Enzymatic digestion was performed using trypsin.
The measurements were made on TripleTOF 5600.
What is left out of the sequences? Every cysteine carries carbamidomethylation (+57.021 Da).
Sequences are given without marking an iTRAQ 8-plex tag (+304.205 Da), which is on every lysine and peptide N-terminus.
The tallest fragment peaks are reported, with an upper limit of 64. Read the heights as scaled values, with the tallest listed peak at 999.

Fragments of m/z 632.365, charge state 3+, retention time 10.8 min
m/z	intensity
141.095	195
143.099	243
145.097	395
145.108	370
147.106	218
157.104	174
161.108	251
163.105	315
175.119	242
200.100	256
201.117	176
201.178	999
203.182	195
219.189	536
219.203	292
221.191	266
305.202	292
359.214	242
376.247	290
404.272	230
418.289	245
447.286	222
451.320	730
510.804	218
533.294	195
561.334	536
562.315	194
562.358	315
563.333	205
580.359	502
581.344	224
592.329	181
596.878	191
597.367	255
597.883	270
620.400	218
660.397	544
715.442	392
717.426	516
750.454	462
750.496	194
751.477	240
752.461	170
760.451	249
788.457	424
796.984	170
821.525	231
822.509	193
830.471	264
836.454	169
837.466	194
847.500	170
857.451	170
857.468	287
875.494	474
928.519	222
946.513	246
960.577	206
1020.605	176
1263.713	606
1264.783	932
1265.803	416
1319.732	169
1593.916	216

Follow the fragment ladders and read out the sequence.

With a charge of 3+, the precursor at m/z 632.365 amounts to 1894.073 Da as a neutral molecule.

Here is the y series, read from the C-terminus and starting from water plus a proton (19.018):
y1 451.320: +432.302 = K(+304.21)
y2 580.359: +129.039 = E
y4 750.454: +170.095 = tentatively A + V, or G + L/I, order unknown
y(n) 1020.605: +270.151 = tentatively N + R, order unknown
Gap between the last y ion and the whole peptide (MH+): 874.48 = a gap (residues unknown)

Starting from a proton (1.007), the b series reads from the N-terminus:
b1 376.247: +375.240 = A with the terminal +304.21
b2 447.286: +71.039 = A
b3 561.334: +114.048 = N
b4 660.397: +99.063 = V
b5 717.426: +57.029 = G
b6 788.457: +71.031 = A
b7 875.494: +87.037 = S
b8 946.513: +71.019 = A

Joining the ladders at b 946.513 and y 750.454: 199.12 = a gap (residues unknown)

Result: AANVGASA(199.12 Da)(170.095 Da)EK, incomplete where a mass is shown.

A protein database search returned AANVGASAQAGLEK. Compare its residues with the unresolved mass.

Gap 199.12 -> QA (199.096)
Gap 170.095 -> GL (170.106)
Calculated mass 1894.073 Da; observed 1894.073 Da.

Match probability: 99%
Peaks accounted for: 376.247 [b1]; 447.286 [b2]; 451.320 [y1]; 510.804 [y7++]; 561.334 [b3]; 562.358 [y2-H2O]; 563.333 [y2-NH3]; 580.359 [y2]; 660.397 [b4]; 717.426 [b5]; 750.454 [y4]; 788.457 [b6]; 847.500 [a7]; 857.468 [b7-H2O]; 875.494 [b7]; 928.519 [b8-H2O]; 946.513 [b8]; 1020.605 [y7]